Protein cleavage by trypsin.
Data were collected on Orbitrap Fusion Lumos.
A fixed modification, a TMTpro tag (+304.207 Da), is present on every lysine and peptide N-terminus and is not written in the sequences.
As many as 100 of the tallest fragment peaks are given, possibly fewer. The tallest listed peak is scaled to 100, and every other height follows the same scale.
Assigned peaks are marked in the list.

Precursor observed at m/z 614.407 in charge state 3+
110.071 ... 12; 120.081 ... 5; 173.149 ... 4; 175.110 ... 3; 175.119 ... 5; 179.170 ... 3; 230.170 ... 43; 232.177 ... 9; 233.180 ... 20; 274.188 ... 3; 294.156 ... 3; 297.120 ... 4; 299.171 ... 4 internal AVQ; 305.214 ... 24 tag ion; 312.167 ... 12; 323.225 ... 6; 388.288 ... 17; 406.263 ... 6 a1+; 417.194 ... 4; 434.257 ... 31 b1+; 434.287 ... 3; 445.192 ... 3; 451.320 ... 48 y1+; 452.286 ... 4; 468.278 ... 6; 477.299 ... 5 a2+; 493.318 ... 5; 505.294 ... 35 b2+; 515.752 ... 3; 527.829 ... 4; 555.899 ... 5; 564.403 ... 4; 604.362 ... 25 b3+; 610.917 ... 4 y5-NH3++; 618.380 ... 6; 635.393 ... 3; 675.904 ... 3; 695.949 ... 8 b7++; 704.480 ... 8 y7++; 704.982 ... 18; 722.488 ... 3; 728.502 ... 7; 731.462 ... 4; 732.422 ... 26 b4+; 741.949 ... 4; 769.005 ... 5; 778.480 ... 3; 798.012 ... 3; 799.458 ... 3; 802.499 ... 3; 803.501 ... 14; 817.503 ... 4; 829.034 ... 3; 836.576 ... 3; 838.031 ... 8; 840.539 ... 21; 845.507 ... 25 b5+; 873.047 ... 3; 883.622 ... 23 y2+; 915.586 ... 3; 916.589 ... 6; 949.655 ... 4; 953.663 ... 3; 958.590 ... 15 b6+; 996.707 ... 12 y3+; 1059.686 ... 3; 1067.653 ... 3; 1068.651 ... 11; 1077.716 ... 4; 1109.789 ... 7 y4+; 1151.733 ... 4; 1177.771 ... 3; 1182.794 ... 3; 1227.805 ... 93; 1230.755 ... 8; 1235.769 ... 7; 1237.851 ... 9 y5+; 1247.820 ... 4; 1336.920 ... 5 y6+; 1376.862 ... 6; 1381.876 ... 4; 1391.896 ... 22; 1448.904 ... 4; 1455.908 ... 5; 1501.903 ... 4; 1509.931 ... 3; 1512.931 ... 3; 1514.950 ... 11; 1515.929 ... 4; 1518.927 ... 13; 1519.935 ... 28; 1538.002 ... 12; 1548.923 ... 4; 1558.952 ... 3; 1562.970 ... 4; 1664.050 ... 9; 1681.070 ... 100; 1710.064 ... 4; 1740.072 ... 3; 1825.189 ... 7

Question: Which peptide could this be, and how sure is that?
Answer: EAVQLLKK - secure, 99%

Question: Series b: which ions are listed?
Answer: b1, b2, b3, b4, b5, b6 and b7.

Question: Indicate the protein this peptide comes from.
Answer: Large ribosomal subunit protein uL4 (Rpl4, Q9D8E6), residues 166 to 173.

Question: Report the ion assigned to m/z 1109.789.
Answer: mz=1109.789; ion=y4+; description=the last 4 residues (LLKK), charge 1+

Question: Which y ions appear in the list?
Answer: y1, y2, y3, y4, y5, y6 and y7.